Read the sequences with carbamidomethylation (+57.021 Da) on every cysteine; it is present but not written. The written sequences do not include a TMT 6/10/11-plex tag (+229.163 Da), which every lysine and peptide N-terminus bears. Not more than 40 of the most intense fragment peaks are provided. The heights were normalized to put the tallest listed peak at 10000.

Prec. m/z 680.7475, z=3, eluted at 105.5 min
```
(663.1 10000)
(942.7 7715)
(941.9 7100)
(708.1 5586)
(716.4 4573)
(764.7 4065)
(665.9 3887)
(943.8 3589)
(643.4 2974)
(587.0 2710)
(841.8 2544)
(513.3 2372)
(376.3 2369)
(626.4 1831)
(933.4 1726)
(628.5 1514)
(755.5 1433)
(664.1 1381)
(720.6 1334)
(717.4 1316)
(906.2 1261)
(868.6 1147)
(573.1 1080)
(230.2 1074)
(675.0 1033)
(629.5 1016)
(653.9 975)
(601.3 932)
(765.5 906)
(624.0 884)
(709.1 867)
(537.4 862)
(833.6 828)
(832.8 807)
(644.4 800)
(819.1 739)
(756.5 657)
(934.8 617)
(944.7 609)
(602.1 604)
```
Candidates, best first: {"ELEDKVIELHK": "99%"}
Modified residues: only the fixed ones
Formula: C84[13C]12H161N18[15N]3O26
Matched intensity: 54%
Bonds covered: 9 of 10
Taxon: Homo sapiens
Measured neutral mass: 2039.221 Da
Residues the ladder does not order: L2-E3
Assigned peaks:
376.3: y_1
513.3: y_2
537.4: b_5 2+
587.0: b_6 2+
601.3: b_3
626.4: y_3
643.4: b_7 2+
663.1: y_7 2+
675.0: prec-H2O 3+
708.1: b_8 2+
716.4: b_4
717.4: b_4 M+1
720.6: y_8 2+
755.5: y_4
756.5: y_4 M+1
764.7: b_9 2+
841.8: y_10 2+
868.6: y_5

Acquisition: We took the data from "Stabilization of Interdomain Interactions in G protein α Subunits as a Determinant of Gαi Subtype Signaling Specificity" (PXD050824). Sample: Homo sapiens. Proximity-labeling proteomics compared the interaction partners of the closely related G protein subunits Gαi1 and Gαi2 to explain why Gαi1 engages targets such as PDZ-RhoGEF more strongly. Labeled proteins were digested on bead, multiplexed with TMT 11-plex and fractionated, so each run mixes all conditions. Proteins were cut into peptides with trypsin. Spectra were acquired by CID fragmentation; the instrument was Orbitrap Fusion. MS2 resolution: low (0.5 m/z tolerance).